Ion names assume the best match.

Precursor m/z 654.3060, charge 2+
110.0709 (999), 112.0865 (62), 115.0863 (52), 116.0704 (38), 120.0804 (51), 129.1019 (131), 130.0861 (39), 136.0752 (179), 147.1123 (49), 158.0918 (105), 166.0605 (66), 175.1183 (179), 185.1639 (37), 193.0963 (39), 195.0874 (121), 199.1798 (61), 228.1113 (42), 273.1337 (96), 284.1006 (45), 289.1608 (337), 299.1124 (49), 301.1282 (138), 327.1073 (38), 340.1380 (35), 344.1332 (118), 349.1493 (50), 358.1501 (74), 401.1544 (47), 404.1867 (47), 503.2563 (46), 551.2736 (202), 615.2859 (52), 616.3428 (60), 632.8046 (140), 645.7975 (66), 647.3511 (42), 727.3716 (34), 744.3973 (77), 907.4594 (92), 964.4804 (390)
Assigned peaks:
| m/z | ion |
|---|---|
| 175.12 | y1 +R |
| 289.16 | y3 +GG |
| 404.19 | y4 +D |
| 503.26 | y5 +V |
| 616.34 | y6 +L |
| 744.40 | y7 +Q |
| 907.46 | y8 +Y |
| 964.48 | y9 +G |
| 551.27 | y10++ +H |
| 344.13 | b2 +[Carbamyl]-YH |
| 401.15 | b3 +G |
| 158.09 | y1-NH3 |
| 727.37 | y7-NH3 |
| 645.80 | prec-NH3++ |
| 195.09 | internal HG |
| 349.15 | internal GYQ |
| 358.15 | internal HGY |
| 110.07 | imm. H |
| 112.09 | imm. R-NH3 |
| 136.08 | imm. Y |
Proposed peptides:
1) [Carbamyl]-YHGYQLVDGGR, probability 90%
Chemical formula: C57H82N18O18
Calculated monoisotopic mass: 1306.6054 Da
Matched intensity: 73%
Bonds covered: 9 of 10
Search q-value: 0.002
Taxon: Homo sapiens
Observed mass: 1306.597 Da

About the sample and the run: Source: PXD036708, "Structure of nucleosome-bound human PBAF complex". Sample: Homo sapiens. Recorded for this sample: strain: Expi293F; material: purified recombinant PBAF complex bound to acetylated nucleosome; treatment: DSS cross-linking with ADP-BeF3. Proteins were digested with trypsin. The mass spectrometer used was Q Exactive, with HCD as the fragmentation method.